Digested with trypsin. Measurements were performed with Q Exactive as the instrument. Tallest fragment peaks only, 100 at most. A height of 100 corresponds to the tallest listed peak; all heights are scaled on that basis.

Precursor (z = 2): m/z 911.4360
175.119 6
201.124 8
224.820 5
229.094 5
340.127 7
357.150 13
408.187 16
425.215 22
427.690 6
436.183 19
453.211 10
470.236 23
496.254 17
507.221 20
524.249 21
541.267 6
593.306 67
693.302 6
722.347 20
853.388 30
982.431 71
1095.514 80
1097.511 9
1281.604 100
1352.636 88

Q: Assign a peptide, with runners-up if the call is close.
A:
1. AGNNLAWLEMEPYTGR, secure

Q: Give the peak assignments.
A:
y10 1281.60
y11 1352.64
y9 1095.51
y8 982.43
y5 593.31
y7 853.39
b5 470.24
b6-NH3 524.25
y6 722.35
y4 496.25
b4 357.15
b5-NH3 453.21
b4-NH3 340.13
y1 175.12
b6 541.27
internal NN 229.09